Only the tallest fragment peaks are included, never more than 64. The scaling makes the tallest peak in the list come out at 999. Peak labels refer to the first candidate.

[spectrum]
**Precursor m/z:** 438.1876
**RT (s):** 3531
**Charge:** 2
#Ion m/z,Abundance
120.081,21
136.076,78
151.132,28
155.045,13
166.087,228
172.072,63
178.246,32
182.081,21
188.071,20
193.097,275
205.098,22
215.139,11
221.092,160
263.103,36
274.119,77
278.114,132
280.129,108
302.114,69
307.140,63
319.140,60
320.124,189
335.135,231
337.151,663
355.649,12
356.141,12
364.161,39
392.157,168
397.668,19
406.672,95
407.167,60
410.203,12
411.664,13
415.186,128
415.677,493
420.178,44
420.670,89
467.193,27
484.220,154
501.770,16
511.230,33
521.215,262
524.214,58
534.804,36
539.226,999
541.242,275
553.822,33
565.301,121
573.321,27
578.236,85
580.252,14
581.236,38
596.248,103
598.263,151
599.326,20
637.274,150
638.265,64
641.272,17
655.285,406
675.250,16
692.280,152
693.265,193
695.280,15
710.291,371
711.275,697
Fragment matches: y1+ +F 166.087 | y2+ +N 280.129 | y3+ +G 337.151 | y4+ +F 484.220 | y5+ +G 541.242 | y6+ +G 598.263 | y7+ +G 655.285 | b2+ +GY 221.092 | b3+ +G 278.114 | b4+ +G 335.135 | b5+ +G 392.157 | b6+ +F 539.226 | b7+ +G 596.248 | b8+ +N 710.291 | y2-NH3+ 263.103 | y3-H2O+ 319.140 | y3-NH3+ 320.124 | y4-NH3+ 467.193 | y5-NH3+ 524.214 | y6-NH3+ 581.236 | b6-H2O+ 521.215 | b7-H2O+ 578.236 | b8-H2O+ 692.280 | b8-NH3+ 693.265 | a2+ 193.097 | a4+ 307.140 | a5+ 364.161 | a6+ 511.230 | internal-GN 172.072 | internal-GF 205.098 | immonium F 120.081 | immonium Y 136.076
Best candidate: GYGGGFGNF - 99%
Modifications: none
Elemental formula: C41H50N10O12
Precursor error: -0.4 ppm
Backbone bonds with an ion: 7 of 8
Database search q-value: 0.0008
Source protein: Grancalcin (GCA, P28676)
Residues: 5-13
Species: Homo sapiens
Neutral mass: 874.361 Da

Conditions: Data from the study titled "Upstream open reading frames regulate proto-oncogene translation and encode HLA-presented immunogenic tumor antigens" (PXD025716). Biological source: Homo sapiens. Experimental condition: material: CD34-enriched hematopoietic progenitor cells from mobilized blood; clinical group: benign (no hematological malignancy); extract: HLA class I peptides (W6/32 immunoaffinity); method: nano-LC-MS/MS, Orbitrap Fusion Lumos, CID, positive. Protease treatment was omitted before the peptides were measured. Fragmentation mode: CID.